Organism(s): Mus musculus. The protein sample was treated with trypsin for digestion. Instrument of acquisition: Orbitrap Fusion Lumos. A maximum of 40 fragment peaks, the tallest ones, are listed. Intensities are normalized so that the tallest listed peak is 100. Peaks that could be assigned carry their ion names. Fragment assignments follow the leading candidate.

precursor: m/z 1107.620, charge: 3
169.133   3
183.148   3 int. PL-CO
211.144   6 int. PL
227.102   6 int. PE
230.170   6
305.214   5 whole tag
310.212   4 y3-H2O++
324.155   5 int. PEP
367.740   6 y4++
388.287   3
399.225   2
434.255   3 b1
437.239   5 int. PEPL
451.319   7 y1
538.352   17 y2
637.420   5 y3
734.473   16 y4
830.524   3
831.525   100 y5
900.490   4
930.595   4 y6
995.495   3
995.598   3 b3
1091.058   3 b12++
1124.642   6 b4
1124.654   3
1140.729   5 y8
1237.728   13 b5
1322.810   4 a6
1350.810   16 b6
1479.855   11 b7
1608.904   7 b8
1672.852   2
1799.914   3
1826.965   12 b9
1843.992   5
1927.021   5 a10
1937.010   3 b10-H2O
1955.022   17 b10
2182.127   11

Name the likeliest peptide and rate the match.
[TMTpro]-EK[TMTpro]EELIEEW[Dioxidation]QPEPLVPPVSK[TMTpro], probability 90%

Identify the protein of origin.
Serine palmitoyltransferase 1 (Sptlc1, O35704), residues 56 to 75.

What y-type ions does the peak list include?
y1, y2, y3, y4, y5, y6 and y8.

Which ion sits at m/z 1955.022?
The annotation at m/z 1955.022 is b10, which stands for the first 10 residues (EKEELIEEWQ), charge 1+.